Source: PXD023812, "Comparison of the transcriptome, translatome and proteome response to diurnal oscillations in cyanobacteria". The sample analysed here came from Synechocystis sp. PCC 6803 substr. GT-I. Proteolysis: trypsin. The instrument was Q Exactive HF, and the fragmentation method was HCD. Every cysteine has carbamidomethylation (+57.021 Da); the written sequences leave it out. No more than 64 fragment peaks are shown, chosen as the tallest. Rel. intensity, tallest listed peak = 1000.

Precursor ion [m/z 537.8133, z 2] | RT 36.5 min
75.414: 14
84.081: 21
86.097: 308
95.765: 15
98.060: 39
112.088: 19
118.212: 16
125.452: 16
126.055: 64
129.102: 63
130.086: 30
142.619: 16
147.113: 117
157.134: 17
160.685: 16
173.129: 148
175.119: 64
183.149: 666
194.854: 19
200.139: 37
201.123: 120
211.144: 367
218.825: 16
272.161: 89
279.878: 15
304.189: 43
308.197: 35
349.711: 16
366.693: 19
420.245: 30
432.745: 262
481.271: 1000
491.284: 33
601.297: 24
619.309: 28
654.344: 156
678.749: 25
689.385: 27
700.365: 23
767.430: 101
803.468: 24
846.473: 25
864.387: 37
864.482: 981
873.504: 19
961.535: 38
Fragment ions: {"147.11": "y1", "420.25": "y4", "491.28": "y5", "654.34": "y6", "767.43": "y7", "864.48": "y8", "432.75": "y8 2+", "961.54": "y9", "481.27": "y9 2+", "211.14": "b2", "308.20": "b3", "129.10": "y1-H2O", "130.09": "y1-NH3", "846.47": "y8-H2O", "183.15": "a2", "619.31": "PLYASS internal", "84.08": "K-NH3 immonium", "86.10": "L/I immonium"}
Match: LPPLYASSVK
Certainty: confident, 99%
Alternative assignments: none
Elemental formula: C51H83N11O14 | Calculated mass: 1073.6121 Da | Matched intensity: 81% | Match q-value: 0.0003 | Protein: Slr1505 protein (slr1505, P73943) | Protein positions: 57-66 | Taxon: Synechocystis sp. | Residues the ladder does not order: S7-V9